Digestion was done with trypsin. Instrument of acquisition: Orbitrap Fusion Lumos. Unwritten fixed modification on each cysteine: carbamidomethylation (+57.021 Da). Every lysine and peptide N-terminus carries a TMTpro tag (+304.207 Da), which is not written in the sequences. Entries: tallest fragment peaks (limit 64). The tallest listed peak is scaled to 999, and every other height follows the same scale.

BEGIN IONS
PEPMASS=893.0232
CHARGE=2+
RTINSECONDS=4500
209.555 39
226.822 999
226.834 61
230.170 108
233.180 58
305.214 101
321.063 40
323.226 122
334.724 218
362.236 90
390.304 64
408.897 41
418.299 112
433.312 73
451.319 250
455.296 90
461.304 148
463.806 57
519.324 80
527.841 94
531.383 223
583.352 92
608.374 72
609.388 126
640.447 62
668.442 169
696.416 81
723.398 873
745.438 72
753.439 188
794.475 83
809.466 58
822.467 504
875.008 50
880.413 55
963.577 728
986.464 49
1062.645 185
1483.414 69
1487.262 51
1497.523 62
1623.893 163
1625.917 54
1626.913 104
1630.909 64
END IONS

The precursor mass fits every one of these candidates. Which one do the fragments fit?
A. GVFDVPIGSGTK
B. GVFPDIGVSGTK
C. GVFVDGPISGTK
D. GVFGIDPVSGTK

A, GVFDVPIGSGTK.

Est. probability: 0.99
Fragment ions:
y1	451.319
y3	609.388
y4	696.416
y5	753.439
y7	963.577
y8	1062.645
b1	362.236
b2	461.304
b3	608.374
b4	723.398
b5	822.467
a2	433.312
a5	794.475
intact tag	305.214